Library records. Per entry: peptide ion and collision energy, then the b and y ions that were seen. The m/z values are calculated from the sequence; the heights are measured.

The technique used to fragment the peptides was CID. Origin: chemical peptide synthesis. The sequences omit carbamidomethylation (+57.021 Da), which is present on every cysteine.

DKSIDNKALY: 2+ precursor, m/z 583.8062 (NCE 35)
182.081; 0.121 <y1+>
244.129; 0.263 <b2+>
280.140; 0.005 <b5++>
295.165; 0.358 <y2+>
331.161; 0.146 <b3+>
337.161; 0.004 <b6++>
362.187; 0.008 <y6++>
366.202; 0.030 <y3+>
401.209; 0.032 <b7++>
418.729; 0.061 <y7++>
436.727; 0.200 <b8++>
444.245; 0.249 <b4+>
462.245; 0.054 <y8++>
526.293; 0.886 <y9++>
559.272; 0.817 <b5+>
608.340; 0.907 <y5+>
673.315; 0.068 <b6+>
723.367; 0.543 <y6+>
801.410; 0.258 <b7+>
836.451; 0.422 <y7+>
872.447; 0.409 <b8+>
923.483; 1.000 <y8+>
985.531; 0.292 <b9+>
1051.578; 0.001 <y9+>

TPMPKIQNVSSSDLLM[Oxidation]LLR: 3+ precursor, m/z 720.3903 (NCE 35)
278.152; 0.006 <b5++>
288.203; 0.216 <y2+>
330.148; 0.066 <b3+>
331.207; 0.033 <y5++>
387.749; 0.021 <y6++>
401.287; 0.212 <y3+>
427.201; 0.030 <b4+>
445.262; 0.012 <y7++>
455.744; 0.065 <b8++>
488.778; 0.044 <y8++>
505.279; 0.490 <b9++>
532.294; 0.075 <y9++>
548.323; 0.667 <y4+>
548.795; 0.667 <b10++>
555.296; 0.030 <b5+>
592.311; 0.103 <b11++>
625.345; 0.054 <y11++>
635.827; 0.092 <b12++>
661.407; 0.610 <y5+>
668.380; 0.059 <b6+>
682.366; 0.028 <y12++>
693.340; 0.611 <b13++>
746.395; 0.013 <y13++>
749.882; 0.385 <b14++>
774.491; 0.256 <y6+>
796.439; 0.098 <b7+>
802.937; 0.015 <y14++>
806.424; 0.399 <b15++>
879.942; 0.117 <b16++>
889.518; 0.292 <y7+>
910.482; 0.095 <b8+>
915.511; 0.427 <y16++>
936.484; 0.495 <b17++>
976.550; 0.402 <y8+>
981.032; 0.135 <y17++>
993.026; 1.000 <b18++>
1009.550; 0.216 <b9+>
1029.558; 0.094 <y18++>
1063.582; 0.432 <y9+>
1096.582; 0.086 <b10+>
1150.614; 0.783 <y10+>
1183.614; 0.021 <b11+>
1249.682; 0.015 <y11+>
1270.646; 0.024 <b12+>
1363.725; 0.008 <y12+>
1385.673; 0.008 <b13+>
1491.784; 0.001 <y13+>
1498.757; 0.005 <b14+>
1611.841; 0.002 <b15+>
1758.876; 0.001 <b16+>

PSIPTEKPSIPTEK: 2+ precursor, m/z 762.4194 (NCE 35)
276.155; 0.025 <y2+>
298.176; 0.052 <b3+>
377.203; 0.028 <y3+>
377.211; 0.028 <b7++>
386.216; 0.015 <y7++>
395.229; 0.023 <b4+>
450.263; 0.016 <y8++>
469.253; 0.077 <b9++>
474.256; 0.380 <y4+>
496.277; 0.010 <b5+>
514.785; 0.012 <y9++>
565.309; 0.020 <y10++>
574.322; 0.041 <b11++>
587.340; 0.024 <y5+>
613.835; 1.000 <y11++>
624.845; 0.036 <b12++>
625.319; 0.099 <b6+>
670.377; 0.224 <y12++>
674.372; 0.057 <y6+>
689.367; 0.086 <b13++>
713.893; 0.076 <y13++>
753.414; 0.958 <b7+>
771.425; 0.259 <y7+>
850.467; 0.020 <b8+>
899.520; 0.176 <y8+>
937.499; 0.017 <b9+>
1028.562; 0.063 <y9+>
1050.583; 0.389 <b10+>
1129.610; 0.067 <y10+>
1147.636; 0.018 <b11+>
1226.663; 0.712 <y11+>
1248.683; 0.026 <b12+>
1339.747; 0.010 <y12+>
1377.726; 0.032 <b13+>
1426.779; 0.004 <y13+>

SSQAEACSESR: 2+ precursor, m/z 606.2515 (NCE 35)
262.151; 0.151 <y2+>
303.130; 0.125 <b3+>
355.150; 0.024 <y6++>
374.167; 0.324 <b4+>
391.194; 0.092 <y3+>
478.226; 0.396 <y4+>
503.210; 0.260 <b5+>
574.247; 0.548 <b6+>
638.256; 0.571 <y5+>
709.293; 1.000 <y6+>
734.277; 0.165 <b7+>
821.309; 0.070 <b8+>
838.336; 0.658 <y7+>
909.373; 0.708 <y8+>
950.352; 0.143 <b9+>
1037.384; 0.112 <b10+>
1037.432; 0.112 <y9+>
1124.464; 0.021 <y10+>

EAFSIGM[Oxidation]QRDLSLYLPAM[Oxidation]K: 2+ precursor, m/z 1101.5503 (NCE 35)
348.155; 0.003 <b3+>
365.185; 0.010 <y3+>
435.187; 0.006 <b4+>
462.238; 0.415 <y4+>
526.296; 0.005 <y9++>
548.271; 0.002 <b5+>
575.322; 0.097 <y5+>
576.261; 0.025 <b10++>
605.293; 0.018 <b6+>
632.803; 0.007 <b11++>
676.319; 0.014 <b12++>
725.890; 0.007 <y12++>
738.385; 0.107 <y6+>
752.328; 0.014 <b7+>
799.407; 0.018 <y13++>
827.918; 0.025 <y14++>
851.470; 0.112 <y7+>
880.387; 0.029 <b8+>
884.460; 0.027 <y15++>
919.461; 0.019 <b16++>
927.976; 0.057 <y16++>
938.502; 0.075 <y8+>
954.980; 0.027 <b17++>
1001.510; 0.089 <y17++>
1036.488; 0.105 <b9+>
1037.029; 0.105 <y18++>
1051.586; 0.167 <y9+>
1151.515; 0.111 <b10+>
1166.613; 0.026 <y10+>
1264.599; 0.085 <b11+>
1322.714; 0.030 <y11+>
1351.631; 0.074 <b12+>
1450.772; 0.019 <y12+>
1464.715; 0.165 <b13+>
1627.778; 0.247 <b14+>
1654.829; 0.051 <y14+>
1740.863; 1.000 <b15+>
1837.915; 0.003 <b16+>
1854.945; 0.006 <y16+>
1908.952; 0.034 <b17+>

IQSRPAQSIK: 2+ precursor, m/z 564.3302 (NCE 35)
242.150; 0.125 <b2+>
260.197; 0.096 <y2+>
291.672; 0.001 <b5++>
322.192; 0.004 <y6++>
327.190; 0.002 <b6++>
329.182; 0.045 <b3+>
347.229; 0.156 <y3+>
391.219; 0.048 <b7++>
400.243; 0.012 <y7++>
434.735; 0.379 <b8++>
443.759; 0.091 <y8++>
475.287; 0.030 <y4+>
485.283; 0.261 <b4+>
491.277; 0.110 <b9++>
507.788; 0.282 <y9++>
546.325; 0.111 <y5+>
582.336; 0.012 <b5+>
643.377; 0.282 <y6+>
653.373; 0.098 <b6+>
781.432; 0.340 <b7+>
799.478; 0.059 <y7+>
868.464; 0.531 <b8+>
886.510; 0.454 <y8+>
981.548; 1.000 <b9+>
1014.569; 0.024 <y9+>

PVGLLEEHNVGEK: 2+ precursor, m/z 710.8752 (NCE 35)
254.150; 0.121 <b3+>
276.155; 0.034 <y2+>
333.177; 0.169 <y3+>
342.177; 0.030 <y6++>
367.234; 0.244 <b4+>
406.698; 0.004 <y7++>
432.245; 0.118 <y4+>
438.235; 0.007 <b8++>
471.220; 0.024 <y8++>
480.318; 0.125 <b5+>
495.256; 0.039 <b9++>
527.762; 0.084 <y9++>
544.790; 0.061 <b10++>
546.288; 0.182 <y5+>
573.301; 0.036 <b11++>
584.304; 0.064 <y10++>
609.361; 0.174 <b6+>
612.815; 1.000 <y11++>
637.822; 0.110 <b12++>
662.349; 0.261 <y12++>
683.347; 0.360 <y6+>
738.403; 0.118 <b7+>
812.390; 0.338 <y7+>
875.462; 0.143 <b8+>
941.432; 0.706 <y8+>
989.505; 0.107 <b9+>
1054.516; 0.611 <y9+>
1088.573; 0.281 <b10+>
1145.595; 0.047 <b11+>
1167.600; 0.091 <y10+>
1224.622; 0.299 <y11+>
1274.638; 0.142 <b12+>
1323.690; 0.019 <y12+>

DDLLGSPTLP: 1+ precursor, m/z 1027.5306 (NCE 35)
330.202; 0.001 <y3+>
344.145; 0.001 <b3+>
427.255; 0.086 <y4+>
457.229; 0.002 <b4+>
514.251; 0.009 <b5+>
514.287; 0.009 <y5+>
571.309; 0.009 <y6+>
601.283; 0.020 <b6+>
684.393; 0.014 <y7+>
698.336; 0.002 <b7+>
797.477; 0.013 <y8+>
799.383; 0.030 <b8+>
912.467; 1.000 <b9+>
912.504; 1.000 <y9+>

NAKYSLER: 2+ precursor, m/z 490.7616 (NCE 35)
175.119; 0.058 <y1+>
186.087; 0.040 <b2+>
304.162; 0.025 <y2+>
314.182; 0.040 <b3+>
334.174; 0.002 <y5++>
339.184; 0.001 <b6++>
398.222; 0.604 <y6++>
417.246; 0.045 <y3+>
433.740; 0.231 <y7++>
477.246; 0.110 <b4+>
504.278; 0.332 <y4+>
564.278; 0.010 <b5+>
667.341; 1.000 <y5+>
677.362; 0.010 <b6+>
795.436; 0.226 <y6+>
806.404; 0.051 <b7+>
866.473; 0.009 <y7+>

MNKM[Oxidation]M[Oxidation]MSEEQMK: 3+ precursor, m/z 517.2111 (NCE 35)
147.113; 0.014 <y1+>
203.610; 0.008 <y3++>
246.091; 0.024 <b2+>
261.114; 0.030 <b4++>
268.131; 0.014 <y4++>
278.153; 0.020 <y2+>
332.652; 0.012 <y5++>
334.632; 0.061 <b5++>
374.186; 0.020 <b3+>
376.168; 0.077 <y6++>
400.152; 0.163 <b6++>
406.212; 0.040 <y3+>
441.688; 0.059 <y7++>
443.668; 0.061 <b7++>
508.189; 1.000 <b8++>
521.221; 0.007 <b4+>
535.254; 0.082 <y4+>
572.711; 0.041 <b9++>
588.724; 0.035 <y9++>
636.740; 0.064 <b10++>
652.771; 0.190 <y10++>
664.297; 0.107 <y5+>
668.256; 0.136 <b5+>
709.793; 0.061 <y11++>
751.329; 0.385 <y6+>
799.297; 0.036 <b6+>
882.370; 0.035 <y7+>
886.329; 0.054 <b7+>
1144.414; 0.001 <b9+>
1176.440; 0.002 <y9+>
1272.473; 0.001 <b10+>

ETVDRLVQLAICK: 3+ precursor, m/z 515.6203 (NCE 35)
147.113; 0.008 <y1+>
210.617; 0.002 <y3++>
231.098; 0.019 <b2+>
246.136; 0.026 <y4++>
301.151; 0.005 <b5++>
302.678; 0.148 <y5++>
307.143; 0.100 <y2+>
330.166; 0.005 <b3+>
357.693; 0.293 <b6++>
366.707; 0.475 <y6++>
407.227; 0.101 <b7++>
416.241; 0.096 <y7++>
420.228; 0.952 <y3+>
445.193; 0.006 <b4+>
471.256; 0.114 <b8++>
472.784; 0.018 <y8++>
491.265; 0.809 <y4+>
527.798; 0.081 <b9++>
550.834; 0.066 <y9++>
563.317; 0.093 <b10++>
601.294; 0.011 <b5+>
604.349; 0.813 <y5+>
619.859; 0.043 <b11++>
657.882; 0.167 <y11++>
708.406; 0.022 <y12++>
714.378; 0.036 <b6+>
732.407; 1.000 <y6+>
813.446; 0.038 <b7+>
831.476; 0.038 <y7+>
941.505; 0.007 <b8+>
944.560; 0.002 <y8+>
1054.589; 0.001 <b9+>
1125.626; 0.001 <b10+>